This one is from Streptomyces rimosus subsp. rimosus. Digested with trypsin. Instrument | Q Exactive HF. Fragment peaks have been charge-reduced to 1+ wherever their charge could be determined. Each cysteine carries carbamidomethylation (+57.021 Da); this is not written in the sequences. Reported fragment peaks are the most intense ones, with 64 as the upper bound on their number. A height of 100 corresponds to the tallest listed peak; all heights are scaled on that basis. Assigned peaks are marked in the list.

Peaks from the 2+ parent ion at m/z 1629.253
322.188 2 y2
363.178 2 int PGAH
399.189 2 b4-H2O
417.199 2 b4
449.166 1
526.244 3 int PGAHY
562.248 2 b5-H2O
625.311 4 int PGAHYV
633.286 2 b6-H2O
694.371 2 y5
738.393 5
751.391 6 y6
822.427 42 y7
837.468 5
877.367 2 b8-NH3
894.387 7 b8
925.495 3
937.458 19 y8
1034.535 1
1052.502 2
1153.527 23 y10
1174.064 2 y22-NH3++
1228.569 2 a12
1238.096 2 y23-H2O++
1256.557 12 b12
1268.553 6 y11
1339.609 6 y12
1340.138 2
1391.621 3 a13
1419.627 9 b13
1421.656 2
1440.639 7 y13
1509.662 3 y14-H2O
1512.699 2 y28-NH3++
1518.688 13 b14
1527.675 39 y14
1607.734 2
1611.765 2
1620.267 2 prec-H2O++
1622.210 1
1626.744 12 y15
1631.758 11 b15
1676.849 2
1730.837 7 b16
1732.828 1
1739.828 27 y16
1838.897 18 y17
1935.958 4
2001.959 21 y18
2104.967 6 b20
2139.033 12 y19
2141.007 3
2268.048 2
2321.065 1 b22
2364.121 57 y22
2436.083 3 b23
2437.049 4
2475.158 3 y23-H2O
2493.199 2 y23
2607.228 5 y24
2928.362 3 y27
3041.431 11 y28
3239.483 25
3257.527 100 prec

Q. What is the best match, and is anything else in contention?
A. TDISYANEPGAHYVLVSTADTDDAGPFQFR, probability 99%

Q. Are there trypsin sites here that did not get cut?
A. Missed cleavages: none.

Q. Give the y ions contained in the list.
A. y2, y5, y6, y7, y8, y10, y11, y12, y13, y14, y15, y16, y17, y18, y19, y22, y23, y24, y27 and y28.

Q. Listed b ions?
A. b4, b8, b12, b13, b14, b15, b16, b20, b22 and b23.